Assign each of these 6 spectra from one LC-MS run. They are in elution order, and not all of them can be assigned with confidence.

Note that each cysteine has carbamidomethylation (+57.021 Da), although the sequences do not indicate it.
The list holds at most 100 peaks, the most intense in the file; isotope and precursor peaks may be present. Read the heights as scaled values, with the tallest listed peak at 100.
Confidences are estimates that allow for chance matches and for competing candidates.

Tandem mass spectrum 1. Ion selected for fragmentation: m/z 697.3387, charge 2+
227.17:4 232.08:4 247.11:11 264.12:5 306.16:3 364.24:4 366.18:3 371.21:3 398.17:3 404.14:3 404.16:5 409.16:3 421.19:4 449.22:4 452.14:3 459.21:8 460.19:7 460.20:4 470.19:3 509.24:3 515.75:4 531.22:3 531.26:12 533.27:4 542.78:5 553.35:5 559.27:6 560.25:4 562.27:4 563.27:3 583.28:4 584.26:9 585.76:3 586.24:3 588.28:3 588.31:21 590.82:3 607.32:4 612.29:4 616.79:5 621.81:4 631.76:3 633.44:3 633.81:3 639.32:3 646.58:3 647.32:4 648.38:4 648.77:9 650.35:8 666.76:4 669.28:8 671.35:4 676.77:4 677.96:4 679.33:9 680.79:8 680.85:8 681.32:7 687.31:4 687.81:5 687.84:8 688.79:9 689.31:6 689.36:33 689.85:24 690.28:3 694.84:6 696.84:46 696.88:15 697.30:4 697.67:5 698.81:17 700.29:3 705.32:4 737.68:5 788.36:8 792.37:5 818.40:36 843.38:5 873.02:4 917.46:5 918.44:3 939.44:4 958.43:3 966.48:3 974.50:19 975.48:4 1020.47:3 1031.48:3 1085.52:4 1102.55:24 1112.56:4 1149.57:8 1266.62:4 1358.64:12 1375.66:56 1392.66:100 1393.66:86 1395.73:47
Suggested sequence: QYQGVETPSQTR
Probability correct: 98%
Monoisotopic mass: 1392.6634 Da
Observed mass: 1392.663 Da
Annotation: precursor (1393.66) | y7 (818.40) | y6 (689.36) | y10 (1102.55) | y5 (588.31) | y9 (974.50) | b7-H2O (788.36) | b4-H2O (459.21) | b4-NH3 (460.19) | y10-H2O^2 (542.78) | y8 (917.46) | y10-NH3 (1085.52) | b6 (705.32) | y6-H2O (671.35) | b6-H2O (687.31)

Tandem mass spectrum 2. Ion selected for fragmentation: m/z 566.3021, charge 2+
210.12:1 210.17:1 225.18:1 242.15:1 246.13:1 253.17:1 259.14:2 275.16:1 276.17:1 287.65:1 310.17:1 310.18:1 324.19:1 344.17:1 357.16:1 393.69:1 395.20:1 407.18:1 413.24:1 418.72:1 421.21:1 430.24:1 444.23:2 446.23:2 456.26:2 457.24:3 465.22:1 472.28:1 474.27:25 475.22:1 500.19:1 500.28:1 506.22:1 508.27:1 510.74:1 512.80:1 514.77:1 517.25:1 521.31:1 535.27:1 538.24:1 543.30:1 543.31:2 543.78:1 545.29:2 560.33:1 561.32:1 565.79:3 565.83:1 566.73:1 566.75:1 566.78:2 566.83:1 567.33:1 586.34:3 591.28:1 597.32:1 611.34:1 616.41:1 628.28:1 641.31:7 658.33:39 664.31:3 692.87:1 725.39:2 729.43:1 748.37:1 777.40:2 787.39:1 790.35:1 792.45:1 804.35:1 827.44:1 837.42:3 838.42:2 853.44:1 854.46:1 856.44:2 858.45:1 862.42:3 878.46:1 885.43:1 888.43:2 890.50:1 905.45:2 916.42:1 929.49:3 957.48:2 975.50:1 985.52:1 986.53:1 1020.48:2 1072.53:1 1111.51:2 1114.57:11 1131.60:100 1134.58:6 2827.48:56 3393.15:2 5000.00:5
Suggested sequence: RICLDPTTR
Probability correct: 95%
Monoisotopic mass: 1130.5866 Da
Observed mass: 1130.590 Da
Annotation: precursor (1131.60) | b5 (658.33) | y4 (474.27) | b5-NH3 (641.31) | y7 (862.42) | a8 (929.49) | y4-NH3 (457.24) | b8 (957.48) | y2-NH3 (259.14) | b4 (543.31) | b7 (856.44) | y4-H2O (456.26) | y8 (975.50) | y2 (276.17) | b2-NH3 (253.17)

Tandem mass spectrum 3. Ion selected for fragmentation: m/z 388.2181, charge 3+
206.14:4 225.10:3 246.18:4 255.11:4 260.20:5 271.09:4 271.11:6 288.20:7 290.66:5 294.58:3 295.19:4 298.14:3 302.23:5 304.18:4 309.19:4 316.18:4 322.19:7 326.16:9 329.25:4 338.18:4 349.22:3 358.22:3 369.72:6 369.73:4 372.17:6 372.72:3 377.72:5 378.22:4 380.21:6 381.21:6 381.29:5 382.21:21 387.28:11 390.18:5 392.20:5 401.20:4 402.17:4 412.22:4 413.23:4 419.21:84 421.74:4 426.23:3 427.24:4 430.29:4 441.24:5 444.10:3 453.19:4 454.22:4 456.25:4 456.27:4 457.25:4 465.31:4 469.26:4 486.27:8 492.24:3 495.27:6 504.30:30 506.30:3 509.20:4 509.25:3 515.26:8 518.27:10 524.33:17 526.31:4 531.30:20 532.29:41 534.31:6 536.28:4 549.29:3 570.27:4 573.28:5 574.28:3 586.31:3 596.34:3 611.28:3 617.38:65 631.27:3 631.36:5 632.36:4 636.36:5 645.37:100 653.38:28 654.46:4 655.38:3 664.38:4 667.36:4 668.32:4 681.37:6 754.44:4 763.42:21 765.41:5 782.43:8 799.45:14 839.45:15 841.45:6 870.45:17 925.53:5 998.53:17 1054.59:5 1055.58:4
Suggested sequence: FRDILHSFK
Probability correct: 70%
Observed mass: 1161.632 Da
Annotation: b5 (645.37) | b3 (419.21) | a5 (617.38) | b4 (532.29) | a4 (504.30) | precursor-H2O^3 (382.21) | b8-H2O (998.53) | y4 (518.27) | b6 (782.43) | b4-NH3 (515.26) | int(HSF) (372.17) | y3 (381.21) | y7-H2O (841.45) | y5 (631.36) | b6-NH3 (765.41) | a6 (754.44) | y5^2 (316.18) | y5+i (632.36) | int(LHS) (338.18) | b2 (304.18) | y6^2 (372.72) | b7-H2O^2 (426.23)

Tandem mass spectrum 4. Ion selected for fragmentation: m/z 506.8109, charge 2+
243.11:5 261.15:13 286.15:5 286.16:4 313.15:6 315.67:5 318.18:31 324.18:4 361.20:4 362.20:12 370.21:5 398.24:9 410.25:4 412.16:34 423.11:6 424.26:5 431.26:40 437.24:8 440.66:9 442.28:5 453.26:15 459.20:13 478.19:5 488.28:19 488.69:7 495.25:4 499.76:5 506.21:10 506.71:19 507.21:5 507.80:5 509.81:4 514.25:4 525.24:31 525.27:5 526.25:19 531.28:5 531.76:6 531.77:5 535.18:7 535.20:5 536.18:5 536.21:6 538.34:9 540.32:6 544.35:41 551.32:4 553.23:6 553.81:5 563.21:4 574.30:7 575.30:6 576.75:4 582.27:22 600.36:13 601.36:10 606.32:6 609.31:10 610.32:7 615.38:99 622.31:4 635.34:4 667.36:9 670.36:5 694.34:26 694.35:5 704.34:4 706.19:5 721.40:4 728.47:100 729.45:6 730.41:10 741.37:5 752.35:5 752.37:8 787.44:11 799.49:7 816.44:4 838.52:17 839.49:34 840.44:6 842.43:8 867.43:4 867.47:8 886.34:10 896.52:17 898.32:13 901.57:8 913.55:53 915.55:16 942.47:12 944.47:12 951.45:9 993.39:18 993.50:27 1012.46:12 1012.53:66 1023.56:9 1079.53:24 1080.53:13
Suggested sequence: VGQLALLGGGK
Probability correct: 98%
Monoisotopic mass: 1011.6077 Da
Observed mass: 1011.607 Da
Annotation: y8 (728.47) | y7 (615.38) | y10 (913.55) | y6 (544.35) | y5 (431.26) | y4 (318.18) | y10-NH3 (896.52) | y3 (261.15) | b4 (398.24) | int(GQLA) (370.21)

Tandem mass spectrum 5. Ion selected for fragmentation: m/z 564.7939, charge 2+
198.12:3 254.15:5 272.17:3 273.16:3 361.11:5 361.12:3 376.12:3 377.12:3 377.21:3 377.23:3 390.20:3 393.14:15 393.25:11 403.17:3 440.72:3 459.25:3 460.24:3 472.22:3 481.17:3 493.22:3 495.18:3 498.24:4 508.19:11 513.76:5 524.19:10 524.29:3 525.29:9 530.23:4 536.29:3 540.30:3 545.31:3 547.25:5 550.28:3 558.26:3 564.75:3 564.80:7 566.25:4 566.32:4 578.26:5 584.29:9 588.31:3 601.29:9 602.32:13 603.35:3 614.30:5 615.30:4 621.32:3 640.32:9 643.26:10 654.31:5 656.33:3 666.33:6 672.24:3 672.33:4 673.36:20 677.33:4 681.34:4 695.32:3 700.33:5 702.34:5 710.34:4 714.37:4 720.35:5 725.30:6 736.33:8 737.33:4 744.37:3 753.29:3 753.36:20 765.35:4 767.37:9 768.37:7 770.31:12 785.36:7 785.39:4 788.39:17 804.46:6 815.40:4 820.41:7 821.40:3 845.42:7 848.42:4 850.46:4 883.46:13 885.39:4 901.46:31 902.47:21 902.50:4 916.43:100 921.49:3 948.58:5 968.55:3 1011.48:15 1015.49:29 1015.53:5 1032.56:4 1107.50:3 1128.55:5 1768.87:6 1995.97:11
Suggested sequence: LVYNDMFVK
Probability correct: 75%
Observed mass: 1127.573 Da
Annotation: y7 (916.43) | y8 (1015.49) | y6 (753.36) | int(YND) (393.14) | int(NDMF) (508.19) | y3 (393.25) | b6 (736.33) | b6+i (737.33) | y4 (524.29)

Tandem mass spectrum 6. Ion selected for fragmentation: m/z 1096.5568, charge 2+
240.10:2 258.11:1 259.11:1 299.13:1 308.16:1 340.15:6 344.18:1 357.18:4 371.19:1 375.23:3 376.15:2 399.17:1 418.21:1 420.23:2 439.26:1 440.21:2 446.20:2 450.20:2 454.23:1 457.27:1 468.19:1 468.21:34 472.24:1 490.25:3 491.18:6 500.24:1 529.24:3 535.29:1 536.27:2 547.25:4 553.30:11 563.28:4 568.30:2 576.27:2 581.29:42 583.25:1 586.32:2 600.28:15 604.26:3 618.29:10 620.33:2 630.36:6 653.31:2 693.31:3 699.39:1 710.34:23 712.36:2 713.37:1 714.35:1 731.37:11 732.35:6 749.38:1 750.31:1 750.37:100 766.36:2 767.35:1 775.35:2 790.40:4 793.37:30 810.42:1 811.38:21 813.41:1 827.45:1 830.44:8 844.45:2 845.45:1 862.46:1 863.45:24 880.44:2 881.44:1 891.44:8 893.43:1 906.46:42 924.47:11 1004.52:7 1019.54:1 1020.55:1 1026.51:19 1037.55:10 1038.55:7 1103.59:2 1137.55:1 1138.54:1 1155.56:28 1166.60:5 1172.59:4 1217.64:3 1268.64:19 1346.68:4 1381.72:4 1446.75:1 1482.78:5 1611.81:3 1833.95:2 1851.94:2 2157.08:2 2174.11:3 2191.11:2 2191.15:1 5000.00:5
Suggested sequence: [Acetyl]-ASNFTALVENVITCPICLK
Probability correct: 90%
Monoisotopic mass: 2191.1017 Da
Observed mass: 2191.099 Da
Annotation: y7 (891.44) | y8 (1004.52) | y5 (630.36) | y6 (790.40) | y11 (1346.68) | y10 (1217.64) | y3 (420.23) | y9 (1103.59)

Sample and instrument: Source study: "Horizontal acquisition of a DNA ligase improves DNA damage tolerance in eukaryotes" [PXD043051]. The specimen is from Adineta vaga. Conditions of this sample: material: whole animal soluble protein extract. Digestion protease: trypsin. Source instrument: timsTOF Pro.